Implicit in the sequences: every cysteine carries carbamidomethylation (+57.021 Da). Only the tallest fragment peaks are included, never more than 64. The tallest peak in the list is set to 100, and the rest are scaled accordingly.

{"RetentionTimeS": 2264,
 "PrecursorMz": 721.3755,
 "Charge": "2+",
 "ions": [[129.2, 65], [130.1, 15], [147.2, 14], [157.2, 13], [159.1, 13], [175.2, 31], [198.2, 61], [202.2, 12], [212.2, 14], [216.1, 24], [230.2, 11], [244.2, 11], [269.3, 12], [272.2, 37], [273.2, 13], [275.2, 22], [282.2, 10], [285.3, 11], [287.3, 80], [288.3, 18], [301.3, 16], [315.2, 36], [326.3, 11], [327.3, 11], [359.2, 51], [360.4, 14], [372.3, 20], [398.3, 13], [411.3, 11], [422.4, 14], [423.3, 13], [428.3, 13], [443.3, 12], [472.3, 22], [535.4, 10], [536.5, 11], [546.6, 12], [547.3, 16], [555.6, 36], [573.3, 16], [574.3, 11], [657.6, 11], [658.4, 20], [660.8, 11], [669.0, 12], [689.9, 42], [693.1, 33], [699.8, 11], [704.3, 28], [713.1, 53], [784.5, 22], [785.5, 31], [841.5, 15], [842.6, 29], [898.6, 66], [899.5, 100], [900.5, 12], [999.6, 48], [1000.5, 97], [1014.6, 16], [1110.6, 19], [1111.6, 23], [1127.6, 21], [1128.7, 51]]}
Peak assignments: 287.3 a4 | 898.6 y9 | 198.2 b3-H2O | 359.2 y3 | 999.6 y10 | 272.2 y2 | 315.2 b4 | 175.2 y1 | 216.1 b3 | 472.3 y4 | 784.5 y7 | 1127.6 y11 | 658.4 b8 | 1110.6 y11-NH3 | 573.3 y5 | 841.5 y8 | 360.4 y3+i | 159.1 b2 | 157.2 y1-H2O | 443.3 b5
Suggested sequence: ASGVQTGGPNTLSPR
Confidence: almost certain, 99%
Not ruled out: -
PTMs: none
Chemical formula: C59H100N20O22
Calculated monoisotopic mass: 1440.7321 Da
Intensity explained: 38%
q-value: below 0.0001
Stretches of unproven order: A1-S2, P9-N10

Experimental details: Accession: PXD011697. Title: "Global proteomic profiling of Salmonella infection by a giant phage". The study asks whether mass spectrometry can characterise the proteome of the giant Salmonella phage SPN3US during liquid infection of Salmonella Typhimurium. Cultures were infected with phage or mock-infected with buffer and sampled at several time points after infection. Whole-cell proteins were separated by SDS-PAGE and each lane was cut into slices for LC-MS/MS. Digestion of the proteins employed trypsin. Instrument: Orbitrap Fusion Lumos. Fragment m/z values are accurate only to about 0.5.